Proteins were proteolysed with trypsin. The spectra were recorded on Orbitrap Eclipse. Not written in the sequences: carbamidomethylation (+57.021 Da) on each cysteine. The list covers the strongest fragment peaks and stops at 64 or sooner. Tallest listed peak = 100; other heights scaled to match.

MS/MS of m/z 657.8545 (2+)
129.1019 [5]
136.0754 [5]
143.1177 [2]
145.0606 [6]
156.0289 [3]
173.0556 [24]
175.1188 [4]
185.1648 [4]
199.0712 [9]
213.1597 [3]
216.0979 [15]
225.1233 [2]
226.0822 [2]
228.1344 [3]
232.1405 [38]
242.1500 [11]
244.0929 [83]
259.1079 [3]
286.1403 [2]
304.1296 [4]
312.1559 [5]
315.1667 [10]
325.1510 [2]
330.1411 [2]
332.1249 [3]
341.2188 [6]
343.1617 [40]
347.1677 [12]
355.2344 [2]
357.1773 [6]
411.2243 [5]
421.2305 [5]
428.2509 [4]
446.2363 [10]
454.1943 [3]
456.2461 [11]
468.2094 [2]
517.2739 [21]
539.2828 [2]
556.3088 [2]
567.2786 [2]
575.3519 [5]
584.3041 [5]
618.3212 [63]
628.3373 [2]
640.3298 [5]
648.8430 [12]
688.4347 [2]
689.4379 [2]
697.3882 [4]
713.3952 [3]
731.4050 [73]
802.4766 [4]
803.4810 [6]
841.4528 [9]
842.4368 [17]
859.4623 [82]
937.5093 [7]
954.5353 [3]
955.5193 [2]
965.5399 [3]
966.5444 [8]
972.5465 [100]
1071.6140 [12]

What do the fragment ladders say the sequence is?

Neutral precursor mass: 1313.694 Da, from m/z 657.8545 at charge 2+.

y ladder (C-terminus first), start = water + proton (19.018):
y1 175.1188: +156.1010 = R
y2 232.1405: +57.0217 = G
y3 347.1677: +115.0272 = D
y4 446.2363: +99.0686 = V
y5 517.2739: +71.0376 = A
y6 618.3212: +101.0473 = T
y7 731.4050: +113.0838 = L/I
y8 859.4623: +128.0573 = Q
y9 972.5465: +113.0842 = L/I
y10 1071.6140: +99.0675 = V
MH+ - last y ion: 243.09 = a gap consistent with D + Q, or E + N, or G + W

With a proton (1.007) as the starting point, the b ladder from the N-terminus reads:
b2 173.0556: +172.0483 = a gap consistent with D + G
b3 244.0929: +71.0373 = A
b4 343.1617: +99.0688 = V
b5 456.2461: +113.0844 = L/I
b6 584.3041: +128.0580 = Q
b7 697.3882: +113.0841 = L/I

From these steps alone: <gap 172.0483>AVLQLTAVDGR. Mass does not tell L from I, so L stands for either.

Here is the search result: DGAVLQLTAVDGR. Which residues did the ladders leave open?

The gap of 172.0483 is DG, calculated 172.048.
The whole peptide comes to 1313.694 Da, against 1313.694 measured.

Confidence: 99%
Fragment annotation: y1 = 175.1188, y2 = 232.1405, y3 = 347.1677, y4 = 446.2363, y5 = 517.2739, y6 = 618.3212, y7 = 731.4050, y8 = 859.4623, y9 = 972.5465, y10 = 1071.6140, b2 = 173.0556, b3 = 244.0929, b4 = 343.1617, b5 = 456.2461, b6 = 584.3041, b7 = 697.3882, y3-NH3 = 330.1411, y7-H2O = 713.3952, y8-H2O = 841.4528, y8-NH3 = 842.4368, y8-H2O^2 = 421.2305, y9-H2O = 954.5353, y9-NH3 = 955.5193, b3-H2O = 226.0822, b4-H2O = 325.1510, b6-NH3 = 567.2786, a2 = 145.0606, a3 = 216.0979, a4 = 315.1667, a5 = 428.2509, a6 = 556.3088, precursor-H2O^2 = 648.8430, int VL-CO = 185.1648, int VL = 213.1597, int GAV = 228.1344, int LQ = 242.1500, int AVD = 286.1403, int VLQ = 341.2188, int LQL = 355.2344